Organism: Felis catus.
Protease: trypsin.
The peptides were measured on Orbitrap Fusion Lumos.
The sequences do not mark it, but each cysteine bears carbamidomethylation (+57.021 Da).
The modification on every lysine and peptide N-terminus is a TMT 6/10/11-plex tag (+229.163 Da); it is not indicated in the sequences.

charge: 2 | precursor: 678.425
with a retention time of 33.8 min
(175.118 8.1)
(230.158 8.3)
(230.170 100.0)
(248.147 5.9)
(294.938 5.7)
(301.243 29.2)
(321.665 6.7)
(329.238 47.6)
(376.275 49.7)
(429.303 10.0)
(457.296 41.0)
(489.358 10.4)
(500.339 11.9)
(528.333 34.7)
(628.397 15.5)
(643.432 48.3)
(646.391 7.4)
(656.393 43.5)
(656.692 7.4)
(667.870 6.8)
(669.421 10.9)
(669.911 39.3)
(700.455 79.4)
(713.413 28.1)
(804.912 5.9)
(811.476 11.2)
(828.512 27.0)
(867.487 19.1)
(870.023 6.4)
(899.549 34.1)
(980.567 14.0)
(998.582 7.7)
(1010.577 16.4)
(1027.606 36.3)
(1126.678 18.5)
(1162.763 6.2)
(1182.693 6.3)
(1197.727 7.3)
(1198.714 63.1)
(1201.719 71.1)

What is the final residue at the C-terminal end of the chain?
K (lysine).

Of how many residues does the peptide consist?
The peptide has 9 residues.

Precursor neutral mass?
Neutral mass: 1354.835 Da; formula: (m/z − 1.00728) × 2.

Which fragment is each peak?
376.275 [y1], 489.358 [y2], 643.432 [y4], 700.455 [y5], 828.512 [y6], 899.549 [y7], 1027.606 [y8], 329.238 [b1], 457.296 [b2], 528.333 [b3], 656.393 [b4], 713.413 [b5], 867.487 [b7], 980.567 [b8], 1010.577 [y8-NH3], 301.243 [a1], 429.303 [a2], 500.339 [a3], 628.397 [a4], 669.421 [parent-H2O(2+)], 669.911 [parent-NH3(2+)], 230.170 [tag ion]

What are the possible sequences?
VQAQGPGLK (confidence 0.99)